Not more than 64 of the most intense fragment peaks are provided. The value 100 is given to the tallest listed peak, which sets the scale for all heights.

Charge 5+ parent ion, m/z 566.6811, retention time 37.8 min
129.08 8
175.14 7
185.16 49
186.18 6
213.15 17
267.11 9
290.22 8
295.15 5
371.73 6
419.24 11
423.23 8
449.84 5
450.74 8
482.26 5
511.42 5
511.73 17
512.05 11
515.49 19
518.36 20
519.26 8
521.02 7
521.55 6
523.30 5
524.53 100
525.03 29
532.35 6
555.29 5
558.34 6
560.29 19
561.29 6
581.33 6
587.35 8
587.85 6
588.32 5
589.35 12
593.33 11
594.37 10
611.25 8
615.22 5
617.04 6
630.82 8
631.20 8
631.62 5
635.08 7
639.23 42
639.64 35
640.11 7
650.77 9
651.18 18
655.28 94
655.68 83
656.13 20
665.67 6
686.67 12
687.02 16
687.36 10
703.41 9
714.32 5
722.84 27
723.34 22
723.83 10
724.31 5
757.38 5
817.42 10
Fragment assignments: 175.14: y1 +R; 290.22: y2 +D; 419.24: y3 +E; 518.36: y4 +V; 589.35: y5 +A; 295.15: y5²⁺; 703.41: y6 +N; 817.42: y7 +N; 581.33: y10²⁺ +SEK; 639.23: y11²⁺ +D; 722.84: y13²⁺ +PA; 525.03: y14³⁺ +K; 213.15: b2 +VL; 185.16: a2; 519.26: y4 13C
Ranking:
  VLPGM[Oxidation]HHPIQMKPADSEKNNAVEDR (50%)
  VLPGMHHPIQM[Oxidation]KPADSEKNNAVEDR (45%)
The doubt is over which residue is modified.
Neutral mass: 2828.369 Da

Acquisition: The biological material was derived from Homo sapiens. Proteins were digested with trypsin. The spectra come from Orbitrap Fusion Lumos, and fragmentation was by HCD. Fragment tolerance: 0.5 m/z.